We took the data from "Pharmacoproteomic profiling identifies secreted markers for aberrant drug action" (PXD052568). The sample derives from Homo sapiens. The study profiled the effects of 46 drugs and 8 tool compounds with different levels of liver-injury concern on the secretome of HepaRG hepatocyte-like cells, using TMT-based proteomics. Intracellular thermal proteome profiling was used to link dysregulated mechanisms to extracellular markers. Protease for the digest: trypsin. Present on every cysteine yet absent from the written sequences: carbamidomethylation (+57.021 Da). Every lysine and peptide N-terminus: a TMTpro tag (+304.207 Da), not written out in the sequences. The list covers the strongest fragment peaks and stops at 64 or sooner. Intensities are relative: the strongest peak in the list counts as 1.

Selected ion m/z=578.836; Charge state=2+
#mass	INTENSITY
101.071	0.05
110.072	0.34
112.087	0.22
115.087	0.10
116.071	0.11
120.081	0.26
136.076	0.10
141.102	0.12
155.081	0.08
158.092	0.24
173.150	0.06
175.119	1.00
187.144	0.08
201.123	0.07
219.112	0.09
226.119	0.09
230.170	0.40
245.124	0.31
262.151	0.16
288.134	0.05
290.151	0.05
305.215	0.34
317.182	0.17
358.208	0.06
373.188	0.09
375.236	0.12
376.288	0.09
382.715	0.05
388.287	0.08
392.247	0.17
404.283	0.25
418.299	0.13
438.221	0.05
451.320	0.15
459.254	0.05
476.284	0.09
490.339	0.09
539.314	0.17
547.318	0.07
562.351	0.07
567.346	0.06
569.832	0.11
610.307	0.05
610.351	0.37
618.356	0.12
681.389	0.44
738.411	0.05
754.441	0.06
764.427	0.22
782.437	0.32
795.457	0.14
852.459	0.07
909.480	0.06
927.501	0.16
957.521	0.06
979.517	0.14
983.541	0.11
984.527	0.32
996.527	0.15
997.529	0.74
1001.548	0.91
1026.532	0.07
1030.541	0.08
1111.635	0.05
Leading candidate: SFAATISR (prob. 99%)
Molecular formula: C45[13C]7H86N12[15N]2O15
Theoretical neutral mass: 1155.6573 Da
Matched intensity: 45%
Bonds covered: 7 of 7
Organism: Homo sapiens
Neutral mass: 1155.657 Da
Residues whose order the peaks leave open: none
Identified fragments: 175.119: y(1); 681.389: b(4); 610.351: b(3); 305.215: intact tag; 782.437: b(5); 245.124: y(2)-NH3; 120.081: imm F; 158.092: y(1)-NH3; 764.427: b(5)-H2O; 112.087: imm R-NH3; 392.247: b(1); 539.314: b(2); 262.151: y(2); 375.236: y(3); 618.356: y(6); 569.832: p-H2O++; 476.284: y(4); 547.318: y(5); 358.208: y(3)-NH3; 754.441: a(5); 290.151: int(FAA); 459.254: y(4)-NH3